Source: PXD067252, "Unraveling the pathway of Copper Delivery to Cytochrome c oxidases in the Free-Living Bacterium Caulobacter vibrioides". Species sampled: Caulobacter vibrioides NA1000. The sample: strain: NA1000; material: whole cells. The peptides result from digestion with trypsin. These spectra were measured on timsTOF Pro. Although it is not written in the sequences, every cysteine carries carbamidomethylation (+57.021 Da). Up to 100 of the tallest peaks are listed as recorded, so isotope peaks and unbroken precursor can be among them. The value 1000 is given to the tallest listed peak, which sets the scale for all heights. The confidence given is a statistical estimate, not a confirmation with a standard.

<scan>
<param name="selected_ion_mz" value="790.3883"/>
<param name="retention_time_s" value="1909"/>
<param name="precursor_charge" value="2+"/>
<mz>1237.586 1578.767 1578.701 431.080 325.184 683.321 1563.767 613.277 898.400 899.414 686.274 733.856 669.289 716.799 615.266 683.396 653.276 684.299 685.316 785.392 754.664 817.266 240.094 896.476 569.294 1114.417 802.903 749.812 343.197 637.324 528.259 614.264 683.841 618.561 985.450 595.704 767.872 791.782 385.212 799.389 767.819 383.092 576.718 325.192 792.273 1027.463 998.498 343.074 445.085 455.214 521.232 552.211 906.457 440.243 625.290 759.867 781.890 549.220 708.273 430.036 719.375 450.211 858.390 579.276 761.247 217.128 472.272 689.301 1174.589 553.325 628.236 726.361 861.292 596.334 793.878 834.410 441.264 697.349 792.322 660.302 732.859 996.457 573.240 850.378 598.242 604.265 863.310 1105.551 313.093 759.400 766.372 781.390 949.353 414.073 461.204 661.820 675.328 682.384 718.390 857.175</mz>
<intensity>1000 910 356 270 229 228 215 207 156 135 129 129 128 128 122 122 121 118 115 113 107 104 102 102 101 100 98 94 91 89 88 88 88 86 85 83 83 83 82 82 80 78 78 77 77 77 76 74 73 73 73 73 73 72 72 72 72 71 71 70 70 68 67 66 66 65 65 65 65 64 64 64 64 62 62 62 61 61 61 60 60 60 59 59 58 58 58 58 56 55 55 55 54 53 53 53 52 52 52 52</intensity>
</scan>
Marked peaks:
1237.586 → y10
325.184 → b3-H2O
683.321 → y11²⁺
613.277 → y4
898.400 → y7
733.856 → y12²⁺
684.299 → y5
896.476 → b8
343.197 → b3
1027.463 → y8
455.214 → internal-PLED
440.243 → b4
781.890 → precursor-NH3²⁺
450.211 → y3
553.325 → b5
834.410 → y7-CH4SO
781.390 → precursor-H2O²⁺
682.384 → b6
Peptide: ITQPLEDVAYQM(ox)R [0.99]
Molecular formula: C68H110N18O23S; Theoretical neutral mass: 1578.7712 Da; Error: -5.8 ppm; Explained intensity: 27%; Protein: Zinc metalloprotease (CCNA_02914, A0A0H3CAA6)